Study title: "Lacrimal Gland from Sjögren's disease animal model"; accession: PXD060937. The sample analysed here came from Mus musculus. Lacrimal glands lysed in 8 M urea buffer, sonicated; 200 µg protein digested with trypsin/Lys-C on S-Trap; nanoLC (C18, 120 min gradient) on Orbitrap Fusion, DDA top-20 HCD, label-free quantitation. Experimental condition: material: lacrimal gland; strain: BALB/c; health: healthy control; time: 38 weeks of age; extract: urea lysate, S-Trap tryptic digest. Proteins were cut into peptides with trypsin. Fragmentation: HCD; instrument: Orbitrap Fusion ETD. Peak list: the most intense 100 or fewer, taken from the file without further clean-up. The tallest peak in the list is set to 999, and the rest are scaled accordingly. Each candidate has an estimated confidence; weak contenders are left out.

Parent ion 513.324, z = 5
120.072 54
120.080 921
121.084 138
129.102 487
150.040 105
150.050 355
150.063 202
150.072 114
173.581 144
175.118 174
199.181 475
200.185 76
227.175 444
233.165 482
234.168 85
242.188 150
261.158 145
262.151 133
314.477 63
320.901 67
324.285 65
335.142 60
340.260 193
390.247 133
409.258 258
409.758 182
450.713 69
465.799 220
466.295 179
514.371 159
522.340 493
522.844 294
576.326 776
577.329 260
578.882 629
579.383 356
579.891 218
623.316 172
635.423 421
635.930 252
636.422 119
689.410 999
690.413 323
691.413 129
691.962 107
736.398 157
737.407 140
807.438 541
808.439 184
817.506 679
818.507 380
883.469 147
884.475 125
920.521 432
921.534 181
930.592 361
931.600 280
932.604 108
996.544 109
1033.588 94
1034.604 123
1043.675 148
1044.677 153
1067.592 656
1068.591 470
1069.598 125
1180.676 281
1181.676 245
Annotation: 689.410: y5, 120.080: imm(F), 576.326: y4, 817.506: y6, 1067.592: b10, 578.882: y9++, 522.340: y8++, 233.165: a2, 199.181: int. LL-CO, 1068.591: b10 13C, 227.175: int. LL, 635.423: y10++, 818.507: y6 13C, 930.592: y7, 579.383: y9++ 13C, 690.413: y5 13C, 522.844: y8++ 13C, 1180.676: b11, 931.600: y7 13C, 577.329: y4 13C, 409.258: y6++, 635.930: y10++ 13C, 1181.676: b11 13C, 465.799: y7++, 340.260: int. IIL, 409.758: y6++ 13C, 175.118: y1, 1044.677: y8 13C, 242.188: int. LK, 1043.675: y8, 883.469: b8, 261.158: b2, 121.084: imm(F) 13C, 390.247: y3, 262.151: y2, 691.413: y5 13C2, 884.475: b8 13C, 1069.598: b10 13C2, 996.544: b9, 932.604: y7 13C2, 691.962: y11++, 234.168: a2 13C, 200.185: int. LL-CO 13C
Possible identities:
#1 FLGDLSHLLAIILLLLKIWKSR (0.99)
Modified residues: none
Calculated monoisotopic mass: 2561.5825 Da
Share of listed intensity explained: 75%
Cleavages seen: 15 of 21
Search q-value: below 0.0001
Protein match: ER lumen protein-retaining receptor 1 (Kdelr1, Q99JH8)